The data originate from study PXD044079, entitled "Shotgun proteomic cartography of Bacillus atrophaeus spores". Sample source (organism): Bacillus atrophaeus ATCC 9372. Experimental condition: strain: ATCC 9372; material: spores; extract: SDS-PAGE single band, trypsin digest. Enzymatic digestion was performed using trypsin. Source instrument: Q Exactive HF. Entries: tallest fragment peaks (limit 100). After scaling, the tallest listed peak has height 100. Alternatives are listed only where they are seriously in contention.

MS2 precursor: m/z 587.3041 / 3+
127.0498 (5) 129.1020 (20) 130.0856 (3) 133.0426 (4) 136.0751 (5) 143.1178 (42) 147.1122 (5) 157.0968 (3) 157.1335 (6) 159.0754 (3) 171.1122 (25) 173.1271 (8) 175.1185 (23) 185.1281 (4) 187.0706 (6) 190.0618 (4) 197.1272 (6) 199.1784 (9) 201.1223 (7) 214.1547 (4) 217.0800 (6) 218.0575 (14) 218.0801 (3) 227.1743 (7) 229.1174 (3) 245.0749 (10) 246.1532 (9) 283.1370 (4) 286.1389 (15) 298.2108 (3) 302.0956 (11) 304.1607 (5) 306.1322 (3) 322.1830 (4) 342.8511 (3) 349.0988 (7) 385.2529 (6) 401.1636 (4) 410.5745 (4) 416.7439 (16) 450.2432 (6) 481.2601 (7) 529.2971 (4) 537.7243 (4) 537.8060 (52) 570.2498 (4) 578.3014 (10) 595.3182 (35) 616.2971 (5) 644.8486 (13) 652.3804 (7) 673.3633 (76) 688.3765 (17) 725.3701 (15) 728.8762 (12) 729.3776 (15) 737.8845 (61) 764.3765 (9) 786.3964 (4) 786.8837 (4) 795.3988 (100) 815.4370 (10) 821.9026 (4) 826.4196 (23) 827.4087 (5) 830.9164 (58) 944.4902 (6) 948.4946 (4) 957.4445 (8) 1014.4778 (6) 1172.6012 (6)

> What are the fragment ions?
y1 +R 175.1185; y3 +PL 385.2529; y7++ 416.7439; y8++ +E 481.2601; y9++ +L 537.8060; y10++ +D 595.3182; y11++ +V 644.8486; y12++ +G 673.3633; y13++ +E 737.8845; y14++ +D 795.3988; y15++ +A 830.9164; b2 +VA 171.1122; b3 +D 286.1389; y8-NH3 944.4902; y9-NH3++ 529.2971; y10-NH3 1172.6012; y13-H2O++ 728.8762; y13-NH3++ 729.3776; y14-H2O++ 786.3964; y14-NH3++ 786.8837; a2 143.1178; internal-GV-CO 129.1020; internal-GV 157.0968; internal-AD-CO 159.0754; internal-AD 187.0706; internal-DL-CO 201.1223; internal-DE-CO 217.0800; internal-DL 229.1174; internal-DE 245.0749; internal-DEG 302.0956; internal-DEGV 401.1636; immonium Y 136.0751

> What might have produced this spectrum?
VADEGVDLEYGARPLR
Probability correct: 99%